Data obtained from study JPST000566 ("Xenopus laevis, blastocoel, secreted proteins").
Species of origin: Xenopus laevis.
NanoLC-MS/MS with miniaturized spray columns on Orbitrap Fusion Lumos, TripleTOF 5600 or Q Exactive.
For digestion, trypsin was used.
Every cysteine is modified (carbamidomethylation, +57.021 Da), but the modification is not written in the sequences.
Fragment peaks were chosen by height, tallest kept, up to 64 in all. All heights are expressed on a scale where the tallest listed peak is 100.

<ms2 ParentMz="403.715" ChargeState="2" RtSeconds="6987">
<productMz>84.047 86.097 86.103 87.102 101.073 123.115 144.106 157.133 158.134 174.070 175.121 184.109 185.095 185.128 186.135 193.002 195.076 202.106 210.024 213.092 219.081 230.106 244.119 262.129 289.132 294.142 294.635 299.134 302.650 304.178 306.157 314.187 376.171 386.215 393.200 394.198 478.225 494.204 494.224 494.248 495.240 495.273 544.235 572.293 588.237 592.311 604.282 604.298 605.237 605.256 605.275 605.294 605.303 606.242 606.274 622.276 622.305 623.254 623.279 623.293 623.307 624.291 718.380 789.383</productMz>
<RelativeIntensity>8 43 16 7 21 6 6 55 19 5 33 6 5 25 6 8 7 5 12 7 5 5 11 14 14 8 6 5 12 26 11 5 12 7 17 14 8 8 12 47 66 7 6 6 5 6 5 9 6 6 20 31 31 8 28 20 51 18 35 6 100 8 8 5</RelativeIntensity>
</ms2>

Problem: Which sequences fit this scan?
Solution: ALQTSMR [near certain]

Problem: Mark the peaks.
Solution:
175.121 → y1
306.157 → y2
393.200 → y3
494.248 → y4
622.305 → y5
185.128 → b2
289.132 → y2-NH3
376.171 → y3-NH3
604.282 → y5-H2O
605.275 → y5-NH3
302.650 → y5-H2O^2
718.380 → y6-NH3
157.133 → a2
84.047 → immonium Q-NH3
86.097 → immonium L/I
101.073 → immonium Q
87.102 → immonium L/I 13C
186.135 → b2 13C

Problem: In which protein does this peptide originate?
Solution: LOC494811 protein (LOC494811, Q63ZG5), residues 320 to 326; it is shared, with other genes numbering 1.

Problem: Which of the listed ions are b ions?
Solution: b2.

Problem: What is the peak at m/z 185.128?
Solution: At m/z 185.128: b2, corresponding to the first 2 residues (AL), charge 1+.